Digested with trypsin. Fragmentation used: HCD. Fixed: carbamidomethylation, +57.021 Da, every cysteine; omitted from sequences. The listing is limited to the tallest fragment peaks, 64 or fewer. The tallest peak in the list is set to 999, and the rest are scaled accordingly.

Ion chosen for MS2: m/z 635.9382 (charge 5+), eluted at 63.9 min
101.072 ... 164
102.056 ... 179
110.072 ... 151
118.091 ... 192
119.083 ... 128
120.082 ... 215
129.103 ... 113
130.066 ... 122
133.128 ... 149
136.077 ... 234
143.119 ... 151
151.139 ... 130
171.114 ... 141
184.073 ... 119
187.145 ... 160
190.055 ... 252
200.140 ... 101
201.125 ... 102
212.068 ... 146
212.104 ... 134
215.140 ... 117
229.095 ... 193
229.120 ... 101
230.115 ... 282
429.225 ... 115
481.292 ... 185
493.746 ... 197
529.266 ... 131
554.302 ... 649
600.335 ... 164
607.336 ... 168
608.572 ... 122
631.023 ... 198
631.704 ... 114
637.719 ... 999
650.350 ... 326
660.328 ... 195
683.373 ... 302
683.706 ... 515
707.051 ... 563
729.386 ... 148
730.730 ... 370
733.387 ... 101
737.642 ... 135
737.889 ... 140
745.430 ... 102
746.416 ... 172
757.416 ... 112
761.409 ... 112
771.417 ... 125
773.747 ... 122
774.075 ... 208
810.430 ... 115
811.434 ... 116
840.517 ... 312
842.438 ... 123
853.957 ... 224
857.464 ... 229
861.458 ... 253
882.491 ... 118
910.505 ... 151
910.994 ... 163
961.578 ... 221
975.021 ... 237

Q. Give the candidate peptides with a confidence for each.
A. TQKEIEQEAAVELSQLRDPQHDLDRVK
Est. probability: 99%

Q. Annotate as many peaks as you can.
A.
745.430: y6
882.491: y7
554.302: y9++
746.416: y12++
853.957: y14++
910.505: y15++
607.336: y15+++
975.021: y16++
650.350: y16+++
683.373: y17+++
707.051: y18+++
730.730: y19+++
773.747: y20+++
230.115: b2
600.335: b5
729.386: b6
429.225: b7++
493.746: b8++
529.266: b9++
129.103: y1-H2O
737.889: y12-NH3++
212.104: b2-H2O
101.072: imm. Q
102.056: imm. E
110.072: imm. H
683.706: y17+++ 13C
774.075: y20+++ 13C

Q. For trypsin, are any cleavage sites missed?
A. The enzyme failed to cut after K3, R17 and R25, giving a count of 3.

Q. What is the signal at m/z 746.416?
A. The peak at m/z 746.416 is assigned to y12++, which represents the last 12 residues (LRDPQHDLDRVK), charge 2+.

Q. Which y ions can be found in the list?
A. y6, y7, y9, y12, y14, y15, y16, y17, y18, y19 and y20.